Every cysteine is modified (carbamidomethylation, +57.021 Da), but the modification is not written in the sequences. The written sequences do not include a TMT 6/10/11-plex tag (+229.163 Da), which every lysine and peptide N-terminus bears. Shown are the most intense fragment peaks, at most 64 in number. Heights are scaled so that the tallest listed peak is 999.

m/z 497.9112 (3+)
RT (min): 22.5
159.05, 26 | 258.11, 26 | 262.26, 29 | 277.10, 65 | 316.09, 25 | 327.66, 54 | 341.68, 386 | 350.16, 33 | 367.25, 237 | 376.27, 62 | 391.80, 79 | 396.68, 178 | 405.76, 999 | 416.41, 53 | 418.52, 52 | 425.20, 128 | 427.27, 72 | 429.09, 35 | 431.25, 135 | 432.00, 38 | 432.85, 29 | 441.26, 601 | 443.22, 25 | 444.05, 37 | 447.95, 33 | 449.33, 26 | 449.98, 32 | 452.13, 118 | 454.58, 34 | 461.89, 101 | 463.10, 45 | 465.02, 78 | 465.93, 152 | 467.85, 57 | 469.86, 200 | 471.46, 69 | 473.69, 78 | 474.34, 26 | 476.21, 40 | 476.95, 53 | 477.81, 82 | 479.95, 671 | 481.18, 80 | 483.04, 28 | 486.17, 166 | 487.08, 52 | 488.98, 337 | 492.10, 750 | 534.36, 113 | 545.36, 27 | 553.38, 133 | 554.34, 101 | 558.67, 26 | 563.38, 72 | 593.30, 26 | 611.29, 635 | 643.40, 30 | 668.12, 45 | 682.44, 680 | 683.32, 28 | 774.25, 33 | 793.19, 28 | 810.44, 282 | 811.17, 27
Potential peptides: {"HWEQAGEYSR": 0.99}
Modifications: only the fixed ones
Formula: C63[13C]4H95N18[15N]O20
Cleavages seen: 7 of 9
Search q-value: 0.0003
From protein: Intraflagellar transport protein 172 homolog (IFT172, Q9UG01)
Protein positions: 1285-1294
Identified fragments: y2 (262.26), y3 (425.20), y4 (554.34), y5 (611.29), y6++ (341.68), y9++ (563.38), b1 (367.25), b2 (553.38), b5++ (441.26), b6++ (469.86), b7++ (534.36), y7++ or b4++ (405.76), b3 or y6 (682.44), y7 or b4 (810.44), p-H2O+++ (492.10)

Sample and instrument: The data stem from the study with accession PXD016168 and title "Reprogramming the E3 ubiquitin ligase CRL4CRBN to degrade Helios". The sample originates from Homo sapiens. The sample: run type: fraction series; strain: Jurkat; material: cells; health: T-cell acute lymphoblastic leukemia cell line; time: 4 hours; tmt channels: vehicle (DMSO) x3, ALV1 1 µM, ALV2 1 µM; fraction: 13. Protease used: trypsin. Note that the data were acquired on Orbitrap Fusion Lumos with CID fragmentation. Fragment masses are of low resolution, good to about 0.5 m/z.